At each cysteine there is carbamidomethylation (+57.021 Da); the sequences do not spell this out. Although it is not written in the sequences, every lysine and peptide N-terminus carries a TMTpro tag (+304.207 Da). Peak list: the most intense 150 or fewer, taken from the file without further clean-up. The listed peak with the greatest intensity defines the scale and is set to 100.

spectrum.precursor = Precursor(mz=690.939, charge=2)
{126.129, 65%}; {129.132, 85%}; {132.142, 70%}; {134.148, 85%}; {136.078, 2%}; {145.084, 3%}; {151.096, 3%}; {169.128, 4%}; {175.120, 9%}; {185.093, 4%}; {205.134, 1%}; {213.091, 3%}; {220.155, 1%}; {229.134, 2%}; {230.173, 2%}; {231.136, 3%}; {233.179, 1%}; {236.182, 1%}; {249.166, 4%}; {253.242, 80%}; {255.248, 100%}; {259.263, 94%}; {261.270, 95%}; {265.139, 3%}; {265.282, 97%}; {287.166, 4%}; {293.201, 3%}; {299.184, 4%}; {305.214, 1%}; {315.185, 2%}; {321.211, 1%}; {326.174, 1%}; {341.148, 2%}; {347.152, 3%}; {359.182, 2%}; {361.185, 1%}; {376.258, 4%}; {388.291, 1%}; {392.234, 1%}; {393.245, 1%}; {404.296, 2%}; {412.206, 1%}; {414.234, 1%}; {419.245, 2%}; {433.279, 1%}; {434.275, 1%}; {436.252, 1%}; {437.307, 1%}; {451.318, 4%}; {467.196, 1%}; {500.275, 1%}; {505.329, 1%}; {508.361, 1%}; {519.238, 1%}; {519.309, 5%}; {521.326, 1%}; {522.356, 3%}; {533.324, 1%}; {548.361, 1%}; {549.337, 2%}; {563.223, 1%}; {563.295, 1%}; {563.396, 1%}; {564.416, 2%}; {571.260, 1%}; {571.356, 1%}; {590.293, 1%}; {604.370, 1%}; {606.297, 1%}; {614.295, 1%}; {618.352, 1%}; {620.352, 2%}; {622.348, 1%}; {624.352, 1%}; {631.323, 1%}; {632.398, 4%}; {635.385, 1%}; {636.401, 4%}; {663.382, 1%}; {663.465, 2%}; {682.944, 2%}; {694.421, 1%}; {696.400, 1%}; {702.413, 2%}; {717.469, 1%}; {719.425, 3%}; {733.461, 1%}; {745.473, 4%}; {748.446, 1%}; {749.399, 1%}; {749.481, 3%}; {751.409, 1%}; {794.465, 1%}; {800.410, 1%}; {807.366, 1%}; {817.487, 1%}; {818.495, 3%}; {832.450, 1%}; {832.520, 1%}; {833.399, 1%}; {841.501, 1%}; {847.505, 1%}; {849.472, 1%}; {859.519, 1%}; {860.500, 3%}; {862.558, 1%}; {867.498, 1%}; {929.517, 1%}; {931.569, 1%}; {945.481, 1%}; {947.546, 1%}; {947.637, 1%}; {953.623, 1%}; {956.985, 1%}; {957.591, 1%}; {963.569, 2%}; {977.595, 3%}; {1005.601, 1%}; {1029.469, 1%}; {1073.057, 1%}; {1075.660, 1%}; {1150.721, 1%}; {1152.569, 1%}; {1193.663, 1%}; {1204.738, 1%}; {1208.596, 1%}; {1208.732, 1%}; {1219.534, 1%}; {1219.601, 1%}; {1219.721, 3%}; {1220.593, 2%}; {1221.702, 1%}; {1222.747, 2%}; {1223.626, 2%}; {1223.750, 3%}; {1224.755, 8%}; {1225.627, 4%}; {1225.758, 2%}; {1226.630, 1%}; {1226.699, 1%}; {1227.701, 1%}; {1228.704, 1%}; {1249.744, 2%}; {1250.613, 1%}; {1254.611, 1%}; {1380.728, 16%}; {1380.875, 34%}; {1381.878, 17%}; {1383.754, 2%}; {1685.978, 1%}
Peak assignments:
reporter	126.129
reporter	129.132
reporter	132.142
reporter	134.148
whole tag	305.214
y1	451.318
y2-17	505.329
b2	519.309
y2	522.356
b3	632.398
y3	636.401
b4	745.473
y4	749.481
b5-18	841.501
b5	859.519
y5	862.558
y6	977.595
prec	1380.875
prec isotope	1381.878
ID: VDIINAK (prob. 0.85)
Modified residues: only the fixed ones; Molecular formula: C50[13C]14H111N11[15N]4O17; Matched intensity: 37%; Cleavages seen: 6 of 6; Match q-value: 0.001; Precursor neutral mass: 1379.863 Da; Order taken from the database: none

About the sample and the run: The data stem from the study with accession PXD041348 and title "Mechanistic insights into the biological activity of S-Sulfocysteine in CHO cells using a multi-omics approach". The biological material was derived from Cricetulus griseus. Sample details: run type: fraction series; strain: CHO-K1 GS; material: cells; extract: tryptic peptides, high pH reversed-phase fraction; fraction: fraction 3. The protease here was trypsin. For these measurements the instrument was timsTOF Pro.